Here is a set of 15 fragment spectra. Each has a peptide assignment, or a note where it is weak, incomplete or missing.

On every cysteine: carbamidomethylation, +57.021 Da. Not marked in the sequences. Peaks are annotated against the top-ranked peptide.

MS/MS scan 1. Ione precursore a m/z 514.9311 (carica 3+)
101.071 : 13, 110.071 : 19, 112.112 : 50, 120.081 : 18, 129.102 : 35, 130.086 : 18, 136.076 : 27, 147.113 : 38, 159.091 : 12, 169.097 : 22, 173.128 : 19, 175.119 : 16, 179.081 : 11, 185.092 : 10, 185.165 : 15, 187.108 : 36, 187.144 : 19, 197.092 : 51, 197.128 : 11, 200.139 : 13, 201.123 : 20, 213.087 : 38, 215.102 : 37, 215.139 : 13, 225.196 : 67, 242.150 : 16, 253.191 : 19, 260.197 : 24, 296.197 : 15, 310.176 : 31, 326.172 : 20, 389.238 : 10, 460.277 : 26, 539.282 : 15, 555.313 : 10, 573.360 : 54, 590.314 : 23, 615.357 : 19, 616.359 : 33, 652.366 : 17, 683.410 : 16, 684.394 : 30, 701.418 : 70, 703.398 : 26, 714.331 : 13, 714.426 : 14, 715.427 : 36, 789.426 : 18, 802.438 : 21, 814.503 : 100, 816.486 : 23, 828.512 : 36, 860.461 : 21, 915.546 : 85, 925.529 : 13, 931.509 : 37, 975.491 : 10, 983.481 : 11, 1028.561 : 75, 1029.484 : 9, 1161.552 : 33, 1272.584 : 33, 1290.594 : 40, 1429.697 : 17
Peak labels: {"101.071": "Q immonium", "110.071": "H immonium", "112.112": "a1", "129.102": "y1-H2O", "130.086": "y1-NH3", "136.076": "Y immonium", "147.113": "y1", "225.196": "a2", "253.191": "b2", "310.176": "y2", "539.282": "y4", "652.366": "y5", "789.426": "y6", "860.461": "y7", "975.491": "y8", "1161.552": "y10", "1272.584": "y11-H2O", "1290.594": "y11"}
Rank 1: [+26.0157]-LLEGEDAHLTQYK [fairly high]

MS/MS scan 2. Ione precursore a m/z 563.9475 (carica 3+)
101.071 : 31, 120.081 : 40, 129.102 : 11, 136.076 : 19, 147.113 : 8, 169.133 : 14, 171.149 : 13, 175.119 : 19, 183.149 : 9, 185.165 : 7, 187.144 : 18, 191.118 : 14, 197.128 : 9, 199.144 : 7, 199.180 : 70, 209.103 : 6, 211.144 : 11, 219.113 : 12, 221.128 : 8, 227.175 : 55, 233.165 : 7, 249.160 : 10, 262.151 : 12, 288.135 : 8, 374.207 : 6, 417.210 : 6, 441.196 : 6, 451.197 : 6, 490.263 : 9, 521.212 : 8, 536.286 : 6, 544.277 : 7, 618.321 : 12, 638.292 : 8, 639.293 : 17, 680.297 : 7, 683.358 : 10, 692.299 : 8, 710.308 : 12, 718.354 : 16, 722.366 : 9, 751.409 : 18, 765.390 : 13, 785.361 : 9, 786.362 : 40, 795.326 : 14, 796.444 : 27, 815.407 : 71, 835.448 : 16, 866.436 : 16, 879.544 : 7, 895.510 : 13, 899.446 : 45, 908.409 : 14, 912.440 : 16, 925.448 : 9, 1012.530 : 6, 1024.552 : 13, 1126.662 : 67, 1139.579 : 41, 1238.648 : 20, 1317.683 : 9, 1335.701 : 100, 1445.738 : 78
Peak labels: {"101.071": "Q immonium", "120.081": "F immonium", "175.119": "y1", "209.103": "b2", "262.151": "y2", "490.263": "y4", "618.321": "y5", "692.299": "b7-H2O", "710.308": "b7", "765.390": "y6", "866.436": "y7"}
Rank 1: AHIADDSITFQIDSR selected as M+1 [fairly high]

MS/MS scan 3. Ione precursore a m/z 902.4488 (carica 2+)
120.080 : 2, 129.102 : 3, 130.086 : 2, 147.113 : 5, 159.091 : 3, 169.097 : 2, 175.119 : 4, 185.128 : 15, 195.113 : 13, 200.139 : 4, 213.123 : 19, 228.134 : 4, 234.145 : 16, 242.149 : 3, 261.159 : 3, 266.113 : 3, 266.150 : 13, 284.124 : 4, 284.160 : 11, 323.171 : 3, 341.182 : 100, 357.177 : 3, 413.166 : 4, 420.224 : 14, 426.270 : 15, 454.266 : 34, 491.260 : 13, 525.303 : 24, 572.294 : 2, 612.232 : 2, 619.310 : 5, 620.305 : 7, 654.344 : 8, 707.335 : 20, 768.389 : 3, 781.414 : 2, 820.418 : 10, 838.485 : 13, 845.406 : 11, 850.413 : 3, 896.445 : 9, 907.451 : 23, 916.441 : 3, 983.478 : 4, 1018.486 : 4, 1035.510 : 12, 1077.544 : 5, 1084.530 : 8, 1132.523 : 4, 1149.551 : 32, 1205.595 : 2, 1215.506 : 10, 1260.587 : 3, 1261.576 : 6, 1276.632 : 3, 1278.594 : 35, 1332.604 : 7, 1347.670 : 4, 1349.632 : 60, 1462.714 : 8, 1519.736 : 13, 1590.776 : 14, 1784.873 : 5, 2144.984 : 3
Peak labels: {"175.119": "y1", "850.413": "y7", "1077.544": "y9", "1205.595": "y10", "1276.632": "y11", "1347.670": "y12"}
Rank 1: N[+0.9840]IEVAAQNLSLVSCER [low]; else NIEVAAQNLSLVSCER selected as M+1 [very low]

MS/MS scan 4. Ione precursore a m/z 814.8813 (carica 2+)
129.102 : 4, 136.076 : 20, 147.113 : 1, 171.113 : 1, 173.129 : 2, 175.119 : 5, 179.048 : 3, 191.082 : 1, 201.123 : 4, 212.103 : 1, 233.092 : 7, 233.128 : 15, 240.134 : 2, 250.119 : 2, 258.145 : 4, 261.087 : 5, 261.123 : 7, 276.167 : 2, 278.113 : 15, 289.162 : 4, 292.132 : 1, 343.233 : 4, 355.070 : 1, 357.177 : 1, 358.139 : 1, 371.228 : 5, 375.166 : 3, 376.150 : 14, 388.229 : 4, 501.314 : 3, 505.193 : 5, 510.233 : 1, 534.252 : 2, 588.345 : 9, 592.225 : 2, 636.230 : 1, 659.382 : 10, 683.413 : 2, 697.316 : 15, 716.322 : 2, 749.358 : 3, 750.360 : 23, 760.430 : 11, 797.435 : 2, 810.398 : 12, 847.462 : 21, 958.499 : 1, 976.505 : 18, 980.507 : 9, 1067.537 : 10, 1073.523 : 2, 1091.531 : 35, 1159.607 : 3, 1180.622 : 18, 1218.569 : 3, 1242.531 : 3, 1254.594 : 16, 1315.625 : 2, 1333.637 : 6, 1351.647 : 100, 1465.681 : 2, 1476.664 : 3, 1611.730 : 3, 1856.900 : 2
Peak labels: {"136.076": "Y immonium", "173.129": "int SL-CO", "175.119": "y1", "201.123": "int SL", "212.103": "int NP", "233.128": "int PY-CO", "250.119": "a2", "261.087": "b2-NH3", "261.123": "int PY", "278.113": "b2", "289.162": "y2", "358.139": "b3-NH3", "371.228": "int ASLV", "375.166": "b3", "376.150": "int PYD", "388.229": "y3", "501.314": "y4", "505.193": "int PYDE", "588.345": "y5", "592.225": "int PYDES", "636.230": "b5-NH3", "659.382": "y6", "760.430": "y7", "847.462": "y8", "958.499": "y9-H2O", "976.505": "y9", "1073.523": "y10-H2O", "1091.531": "y10", "1254.594": "y11", "1333.637": "y12-H2O", "1351.647": "y12", "1465.681": "y13"}
Rank 1: YNPYDESTASLVNR [high]

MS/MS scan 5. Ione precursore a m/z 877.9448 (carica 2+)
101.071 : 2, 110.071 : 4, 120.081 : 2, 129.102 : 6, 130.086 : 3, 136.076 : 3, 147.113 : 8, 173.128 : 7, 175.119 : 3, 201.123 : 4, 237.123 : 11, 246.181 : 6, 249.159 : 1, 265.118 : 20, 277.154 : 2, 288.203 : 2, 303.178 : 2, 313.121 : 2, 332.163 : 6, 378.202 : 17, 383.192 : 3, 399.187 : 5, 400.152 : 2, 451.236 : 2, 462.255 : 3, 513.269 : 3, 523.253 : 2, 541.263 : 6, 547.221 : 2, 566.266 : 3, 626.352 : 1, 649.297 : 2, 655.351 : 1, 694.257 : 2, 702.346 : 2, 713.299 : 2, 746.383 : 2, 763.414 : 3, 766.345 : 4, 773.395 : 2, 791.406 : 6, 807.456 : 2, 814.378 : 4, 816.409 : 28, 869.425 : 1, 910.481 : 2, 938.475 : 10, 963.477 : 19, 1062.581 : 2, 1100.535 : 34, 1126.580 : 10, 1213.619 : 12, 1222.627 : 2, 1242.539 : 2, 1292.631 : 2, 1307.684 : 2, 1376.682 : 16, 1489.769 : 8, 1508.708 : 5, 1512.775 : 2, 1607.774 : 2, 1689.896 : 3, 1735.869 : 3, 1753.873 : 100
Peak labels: {"101.071": "Q immonium", "110.071": "H immonium", "120.081": "F immonium", "129.102": "y1-H2O", "130.086": "y1-NH3", "136.076": "Y immonium", "147.113": "y1", "237.123": "a2", "246.181": "y2", "249.159": "int YI-CO", "265.118": "b2", "277.154": "int YI", "378.202": "b3", "462.255": "y4", "513.269": "a4", "523.253": "b4-H2O", "541.263": "b4", "763.414": "a6", "773.395": "b6-H2O", "791.406": "b6", "816.409": "y7", "910.481": "a7", "938.475": "b7", "963.477": "y8", "1100.535": "y9", "1213.619": "y10", "1292.631": "b10", "1376.682": "y11", "1489.769": "y12", "1508.708": "b12", "1607.774": "b13", "1753.873": "p"}
Rank 1: TYIYLHFPQESEVK selected as M+1 [high]

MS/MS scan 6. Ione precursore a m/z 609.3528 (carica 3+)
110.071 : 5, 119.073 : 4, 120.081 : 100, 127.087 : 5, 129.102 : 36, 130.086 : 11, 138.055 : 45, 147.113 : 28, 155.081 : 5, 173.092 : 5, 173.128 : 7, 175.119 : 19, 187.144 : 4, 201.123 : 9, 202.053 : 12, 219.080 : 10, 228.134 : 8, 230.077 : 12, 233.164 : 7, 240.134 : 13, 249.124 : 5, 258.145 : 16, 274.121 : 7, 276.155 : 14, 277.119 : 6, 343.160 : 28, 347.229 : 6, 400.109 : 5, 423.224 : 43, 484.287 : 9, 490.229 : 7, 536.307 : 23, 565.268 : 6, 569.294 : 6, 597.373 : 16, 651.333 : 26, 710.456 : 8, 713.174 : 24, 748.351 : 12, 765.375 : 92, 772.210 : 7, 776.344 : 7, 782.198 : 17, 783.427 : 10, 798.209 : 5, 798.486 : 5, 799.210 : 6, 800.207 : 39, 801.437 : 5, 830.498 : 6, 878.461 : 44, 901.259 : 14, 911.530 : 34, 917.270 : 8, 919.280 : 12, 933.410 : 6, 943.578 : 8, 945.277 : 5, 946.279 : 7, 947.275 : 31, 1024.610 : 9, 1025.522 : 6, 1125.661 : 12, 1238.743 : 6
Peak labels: {"110.071": "H immonium", "129.102": "y1-H2O", "130.086": "y1-NH3", "147.113": "y1", "240.134": "b2-H2O", "258.145": "b2", "347.229": "y3", "484.287": "y4", "569.294": "b5-H2O", "597.373": "y5", "710.456": "y6", "783.427": "b14++", "801.437": "b7", "911.530": "y8", "1024.610": "y9", "1125.661": "y10", "1238.743": "y11"}
Rank 1: EKESILTINSILHSIK selected as M+1 [high]

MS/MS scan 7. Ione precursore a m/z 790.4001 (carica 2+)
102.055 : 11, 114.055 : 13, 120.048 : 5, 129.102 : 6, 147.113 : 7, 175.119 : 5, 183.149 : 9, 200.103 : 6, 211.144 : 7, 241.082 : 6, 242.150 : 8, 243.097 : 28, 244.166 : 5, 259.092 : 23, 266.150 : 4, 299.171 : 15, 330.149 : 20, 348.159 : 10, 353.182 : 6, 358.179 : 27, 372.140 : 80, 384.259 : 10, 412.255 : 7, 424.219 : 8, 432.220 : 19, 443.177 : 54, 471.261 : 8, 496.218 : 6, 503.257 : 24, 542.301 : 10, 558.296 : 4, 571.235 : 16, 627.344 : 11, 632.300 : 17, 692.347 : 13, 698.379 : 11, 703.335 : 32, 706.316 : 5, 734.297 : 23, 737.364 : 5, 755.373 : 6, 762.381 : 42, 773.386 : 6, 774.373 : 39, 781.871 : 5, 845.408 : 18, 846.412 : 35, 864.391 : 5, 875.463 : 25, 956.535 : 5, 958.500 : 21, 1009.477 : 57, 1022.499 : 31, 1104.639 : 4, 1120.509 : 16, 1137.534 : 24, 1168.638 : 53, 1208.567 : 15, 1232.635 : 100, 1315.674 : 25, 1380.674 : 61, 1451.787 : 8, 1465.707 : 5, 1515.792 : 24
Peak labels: -
Rank 1: not identified

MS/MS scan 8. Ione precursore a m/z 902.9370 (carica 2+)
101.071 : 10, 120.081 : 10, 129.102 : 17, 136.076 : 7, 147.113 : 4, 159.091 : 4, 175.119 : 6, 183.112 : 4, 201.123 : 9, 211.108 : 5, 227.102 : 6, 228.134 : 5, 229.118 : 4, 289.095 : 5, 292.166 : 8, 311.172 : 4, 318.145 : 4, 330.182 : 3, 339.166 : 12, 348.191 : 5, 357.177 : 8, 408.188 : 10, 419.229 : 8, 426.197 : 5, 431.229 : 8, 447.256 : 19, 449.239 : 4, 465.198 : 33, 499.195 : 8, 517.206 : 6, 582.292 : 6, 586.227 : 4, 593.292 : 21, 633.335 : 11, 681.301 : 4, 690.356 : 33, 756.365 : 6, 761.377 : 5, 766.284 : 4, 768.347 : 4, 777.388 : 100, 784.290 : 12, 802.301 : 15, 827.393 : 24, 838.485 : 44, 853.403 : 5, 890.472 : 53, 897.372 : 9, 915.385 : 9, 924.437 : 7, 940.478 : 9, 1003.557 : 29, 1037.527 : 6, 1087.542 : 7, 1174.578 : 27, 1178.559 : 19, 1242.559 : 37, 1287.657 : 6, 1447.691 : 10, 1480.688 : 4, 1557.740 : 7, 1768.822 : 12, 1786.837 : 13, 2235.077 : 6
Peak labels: {"101.071": "Q immonium", "120.081": "F immonium", "175.119": "y1", "768.347": "b7", "853.403": "y7", "924.437": "y8", "1037.527": "y9", "1480.688": "y13"}
Rank 1: [+26.0157]-LGQGEQELATDLDFSR [very low]; else LSFTLPASCYATM[+15.9949]AVR selected as M+1 [very low]

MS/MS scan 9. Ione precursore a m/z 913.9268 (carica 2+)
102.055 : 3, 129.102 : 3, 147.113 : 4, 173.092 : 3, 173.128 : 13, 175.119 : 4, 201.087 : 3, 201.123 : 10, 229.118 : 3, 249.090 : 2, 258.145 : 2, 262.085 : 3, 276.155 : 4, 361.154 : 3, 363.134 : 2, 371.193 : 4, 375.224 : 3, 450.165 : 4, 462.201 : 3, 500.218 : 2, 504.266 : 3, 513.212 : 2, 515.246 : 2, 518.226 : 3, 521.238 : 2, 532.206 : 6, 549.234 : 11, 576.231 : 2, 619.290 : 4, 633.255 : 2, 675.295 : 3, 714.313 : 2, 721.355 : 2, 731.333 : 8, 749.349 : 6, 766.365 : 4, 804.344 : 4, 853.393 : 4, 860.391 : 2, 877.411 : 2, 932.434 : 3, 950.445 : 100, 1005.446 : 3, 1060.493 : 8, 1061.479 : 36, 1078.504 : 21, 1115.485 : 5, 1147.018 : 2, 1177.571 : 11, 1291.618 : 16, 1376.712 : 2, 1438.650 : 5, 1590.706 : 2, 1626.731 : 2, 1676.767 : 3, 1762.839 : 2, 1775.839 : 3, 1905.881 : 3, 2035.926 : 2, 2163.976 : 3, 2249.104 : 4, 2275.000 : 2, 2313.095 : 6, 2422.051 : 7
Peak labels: {"102.055": "E immonium", "129.102": "y1-H2O", "147.113": "y1", "173.128": "a2", "201.123": "b2", "229.118": "int EV", "249.090": "int TM[+15.9949]", "258.145": "y2-H2O", "262.085": "int M[+15.9949]N", "276.155": "y2", "361.154": "int M[+15.9949]NV", "363.134": "int TM[+15.9949]N", "371.193": "b4-H2O", "375.224": "y3", "450.165": "int STM[+15.9949]N", "462.201": "int TM[+15.9949]NV", "504.266": "y4", "518.226": "b5-H2O", "576.231": "int PSFDE", "619.290": "y5", "633.255": "b6-NH3", "675.295": "int PSFDEV", "721.355": "a7", "731.333": "b7-H2O", "749.349": "b7", "766.365": "y6", "853.393": "y7", "877.411": "b8", "932.434": "y8-H2O", "950.445": "y8", "1060.493": "y9-H2O", "1078.504": "y9", "1177.571": "y10", "1291.618": "y11", "1438.650": "y12", "1626.731": "y14"}
Rank 1: SISTM[+15.9949]NVQPSFDEVEK [medium]

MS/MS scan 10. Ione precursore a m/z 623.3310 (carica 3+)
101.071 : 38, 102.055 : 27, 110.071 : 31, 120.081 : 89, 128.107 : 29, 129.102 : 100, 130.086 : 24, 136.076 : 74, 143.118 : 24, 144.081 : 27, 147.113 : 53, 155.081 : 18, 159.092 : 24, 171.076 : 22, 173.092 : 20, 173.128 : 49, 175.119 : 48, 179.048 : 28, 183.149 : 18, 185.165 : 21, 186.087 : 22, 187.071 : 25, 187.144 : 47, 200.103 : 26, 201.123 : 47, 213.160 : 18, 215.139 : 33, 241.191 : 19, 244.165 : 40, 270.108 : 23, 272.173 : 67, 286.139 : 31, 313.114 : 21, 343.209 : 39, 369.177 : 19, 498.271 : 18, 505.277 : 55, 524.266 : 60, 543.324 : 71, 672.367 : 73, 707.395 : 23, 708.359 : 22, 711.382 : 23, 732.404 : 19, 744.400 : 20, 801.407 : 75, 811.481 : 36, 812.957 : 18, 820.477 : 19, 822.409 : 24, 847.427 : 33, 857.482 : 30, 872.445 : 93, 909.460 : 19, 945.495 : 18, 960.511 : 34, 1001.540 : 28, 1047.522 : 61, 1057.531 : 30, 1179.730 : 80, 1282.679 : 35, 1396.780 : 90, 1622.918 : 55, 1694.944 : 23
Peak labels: {"101.071": "Q immonium", "102.055": "E immonium", "159.092": "W immonium", "175.119": "y1", "272.173": "y2", "286.139": "int DAV", "343.209": "y3", "498.271": "b9++", "543.324": "y5", "672.367": "y6", "711.382": "b6", "801.407": "y7", "872.445": "y8", "1057.531": "y10"}
Rank 1: WIKPDAVGQAEESLAPR selected as M+1 [high]

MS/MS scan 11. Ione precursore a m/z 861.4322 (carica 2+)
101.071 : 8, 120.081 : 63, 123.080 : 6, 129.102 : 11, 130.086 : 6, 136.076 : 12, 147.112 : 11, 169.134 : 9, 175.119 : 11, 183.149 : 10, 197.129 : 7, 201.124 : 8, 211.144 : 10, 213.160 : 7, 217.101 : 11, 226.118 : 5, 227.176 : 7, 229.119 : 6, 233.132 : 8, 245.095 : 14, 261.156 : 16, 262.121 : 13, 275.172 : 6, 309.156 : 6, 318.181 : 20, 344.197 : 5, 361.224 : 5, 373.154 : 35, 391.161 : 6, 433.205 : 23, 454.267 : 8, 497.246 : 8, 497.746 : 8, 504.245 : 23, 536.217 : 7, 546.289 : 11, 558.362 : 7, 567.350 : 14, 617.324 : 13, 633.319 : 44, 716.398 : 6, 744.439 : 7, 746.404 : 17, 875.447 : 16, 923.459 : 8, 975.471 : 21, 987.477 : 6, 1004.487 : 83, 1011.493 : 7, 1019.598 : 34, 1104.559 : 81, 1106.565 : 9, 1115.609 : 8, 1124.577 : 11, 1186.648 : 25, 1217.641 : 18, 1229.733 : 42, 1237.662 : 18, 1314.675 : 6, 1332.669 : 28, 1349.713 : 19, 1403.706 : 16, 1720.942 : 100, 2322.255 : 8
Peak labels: {"101.071": "Q immonium", "129.102": "y1-H2O", "130.086": "y1-NH3", "136.076": "Y immonium", "147.112": "y1", "217.101": "a2", "245.095": "b2", "275.172": "y2", "373.154": "b3", "536.217": "b4", "558.362": "y5", "744.439": "y6", "1115.609": "y9", "1186.648": "y10", "1332.669": "y11-NH3", "1349.713": "y11"}
Rank 1: [+42.0106]-MAQYAEELWGLLQK [fairly high]

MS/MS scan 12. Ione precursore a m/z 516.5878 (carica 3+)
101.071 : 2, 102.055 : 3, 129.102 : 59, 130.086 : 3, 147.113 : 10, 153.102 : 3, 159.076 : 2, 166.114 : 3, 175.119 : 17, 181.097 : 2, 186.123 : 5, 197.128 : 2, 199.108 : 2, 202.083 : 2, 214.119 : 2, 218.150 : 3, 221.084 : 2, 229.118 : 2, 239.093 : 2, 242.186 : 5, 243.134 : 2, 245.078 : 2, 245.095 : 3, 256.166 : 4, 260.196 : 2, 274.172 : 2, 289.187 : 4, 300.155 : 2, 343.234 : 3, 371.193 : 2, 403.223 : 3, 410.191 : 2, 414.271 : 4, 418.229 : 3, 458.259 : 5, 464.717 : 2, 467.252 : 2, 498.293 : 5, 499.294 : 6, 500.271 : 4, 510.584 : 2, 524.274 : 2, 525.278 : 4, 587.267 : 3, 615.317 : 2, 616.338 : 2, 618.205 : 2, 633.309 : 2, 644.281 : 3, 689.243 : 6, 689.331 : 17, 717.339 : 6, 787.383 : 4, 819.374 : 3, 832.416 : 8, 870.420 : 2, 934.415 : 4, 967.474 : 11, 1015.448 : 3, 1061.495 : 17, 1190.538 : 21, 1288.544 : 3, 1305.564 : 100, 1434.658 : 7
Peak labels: {"102.055": "E immonium", "159.076": "int TG", "166.114": "y2++", "175.119": "y1", "242.186": "b2", "245.078": "int DE", "644.281": "y12-H2O++", "689.331": "y6", "717.339": "y13++", "1061.495": "y10", "1190.538": "y11", "1288.544": "y12-NH3", "1305.564": "y12"}
Rank 1: LKDETGVDGDGERR selected as M+1 [high]

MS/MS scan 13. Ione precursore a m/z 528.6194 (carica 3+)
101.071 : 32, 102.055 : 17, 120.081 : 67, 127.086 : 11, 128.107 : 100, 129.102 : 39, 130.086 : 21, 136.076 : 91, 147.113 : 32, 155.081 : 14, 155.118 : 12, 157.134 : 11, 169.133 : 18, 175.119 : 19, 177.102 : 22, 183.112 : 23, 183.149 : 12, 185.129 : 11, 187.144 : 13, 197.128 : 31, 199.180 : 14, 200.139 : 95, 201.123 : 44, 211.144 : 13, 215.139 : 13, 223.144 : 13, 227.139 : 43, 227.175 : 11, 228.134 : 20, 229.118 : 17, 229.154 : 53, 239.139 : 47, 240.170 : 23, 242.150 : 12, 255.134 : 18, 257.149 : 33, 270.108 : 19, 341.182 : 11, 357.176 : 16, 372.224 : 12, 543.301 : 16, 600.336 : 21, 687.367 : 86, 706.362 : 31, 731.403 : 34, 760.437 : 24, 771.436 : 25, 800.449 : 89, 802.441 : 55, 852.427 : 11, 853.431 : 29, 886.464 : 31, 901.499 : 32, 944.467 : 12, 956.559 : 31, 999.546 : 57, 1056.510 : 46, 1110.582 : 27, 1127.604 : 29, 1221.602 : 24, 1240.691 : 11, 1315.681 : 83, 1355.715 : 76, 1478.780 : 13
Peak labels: {"101.071": "Q immonium", "102.055": "E immonium", "129.102": "y1-H2O", "130.086": "y1-NH3", "147.113": "y1", "200.139": "a2", "228.134": "b2", "357.176": "int DLQ", "771.436": "y6", "886.464": "y7", "999.546": "y8", "1110.582": "y9-NH3", "1127.604": "y9", "1240.691": "y10", "1355.715": "y11"}
Rank 1: NIDLQLDLERPEK selected as M+1 [high]

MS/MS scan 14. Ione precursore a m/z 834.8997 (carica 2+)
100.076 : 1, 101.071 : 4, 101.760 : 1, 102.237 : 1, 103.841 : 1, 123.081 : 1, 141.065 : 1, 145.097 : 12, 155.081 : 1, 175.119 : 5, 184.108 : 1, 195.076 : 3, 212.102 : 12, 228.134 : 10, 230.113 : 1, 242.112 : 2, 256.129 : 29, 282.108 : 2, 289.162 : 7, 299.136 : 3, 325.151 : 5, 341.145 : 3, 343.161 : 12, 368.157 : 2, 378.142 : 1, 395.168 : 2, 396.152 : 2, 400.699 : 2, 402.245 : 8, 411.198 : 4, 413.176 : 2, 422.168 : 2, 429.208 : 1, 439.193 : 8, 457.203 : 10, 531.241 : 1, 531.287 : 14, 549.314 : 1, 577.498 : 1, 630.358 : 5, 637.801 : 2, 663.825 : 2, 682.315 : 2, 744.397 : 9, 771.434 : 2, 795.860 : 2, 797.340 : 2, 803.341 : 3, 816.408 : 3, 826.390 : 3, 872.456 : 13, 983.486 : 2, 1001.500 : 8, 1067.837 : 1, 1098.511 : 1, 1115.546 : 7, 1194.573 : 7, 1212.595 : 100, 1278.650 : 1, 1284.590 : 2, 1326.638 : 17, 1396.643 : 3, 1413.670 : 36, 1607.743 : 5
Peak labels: {"100.076": "a1", "101.071": "Q immonium", "175.119": "y1", "184.108": "int NP-CO", "212.102": "int NP", "228.134": "a2", "256.129": "b2", "289.162": "y2", "299.136": "int SNP", "325.151": "b3-H2O", "341.145": "int PNE", "343.161": "b3", "402.245": "y3", "413.176": "int SNPN", "429.208": "a4", "439.193": "b4-H2O", "457.203": "b4", "531.287": "y4", "630.358": "y5", "663.825": "y11++", "682.315": "int PNEQNV", "744.397": "y6", "797.340": "b7", "826.390": "p-NH3++", "872.456": "y7", "983.486": "y8-H2O", "1001.500": "y8", "1098.511": "y9-NH3", "1115.546": "y9", "1212.595": "y10", "1326.638": "y11", "1396.643": "y12-NH3", "1413.670": "y12"}
Rank 1: [+26.0157]-TQSNPNEQNVELNR [medium]

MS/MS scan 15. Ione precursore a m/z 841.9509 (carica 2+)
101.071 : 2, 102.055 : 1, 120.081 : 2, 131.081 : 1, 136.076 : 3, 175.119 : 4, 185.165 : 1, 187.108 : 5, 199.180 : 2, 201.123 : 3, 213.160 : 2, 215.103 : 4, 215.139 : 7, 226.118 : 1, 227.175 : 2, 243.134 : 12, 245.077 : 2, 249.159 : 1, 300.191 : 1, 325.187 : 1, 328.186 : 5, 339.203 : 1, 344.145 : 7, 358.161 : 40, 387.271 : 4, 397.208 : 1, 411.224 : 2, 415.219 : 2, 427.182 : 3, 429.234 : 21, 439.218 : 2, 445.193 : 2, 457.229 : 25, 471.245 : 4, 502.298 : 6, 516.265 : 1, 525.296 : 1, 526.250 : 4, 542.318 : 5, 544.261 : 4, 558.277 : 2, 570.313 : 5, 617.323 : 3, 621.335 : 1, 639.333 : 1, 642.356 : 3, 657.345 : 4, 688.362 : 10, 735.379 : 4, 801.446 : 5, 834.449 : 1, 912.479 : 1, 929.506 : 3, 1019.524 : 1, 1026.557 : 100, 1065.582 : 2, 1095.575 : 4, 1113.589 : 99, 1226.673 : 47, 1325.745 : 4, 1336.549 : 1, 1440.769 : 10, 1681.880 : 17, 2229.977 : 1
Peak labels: -
Rank 1: unidentified

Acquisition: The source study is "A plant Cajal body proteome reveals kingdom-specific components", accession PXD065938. Sampled organism(s): Nicotiana benthamiana. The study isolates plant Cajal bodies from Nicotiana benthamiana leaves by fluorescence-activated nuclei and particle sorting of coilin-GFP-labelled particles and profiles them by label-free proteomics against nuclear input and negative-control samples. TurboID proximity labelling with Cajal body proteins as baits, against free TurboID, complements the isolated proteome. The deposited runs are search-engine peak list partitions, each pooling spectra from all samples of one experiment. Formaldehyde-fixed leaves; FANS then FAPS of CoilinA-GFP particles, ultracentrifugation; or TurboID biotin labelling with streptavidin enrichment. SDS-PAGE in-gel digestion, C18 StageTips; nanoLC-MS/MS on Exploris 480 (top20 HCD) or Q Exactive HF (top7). The sample was digested using trypsin. Fragments with a clear isotope pattern were recalculated as singly charged ions.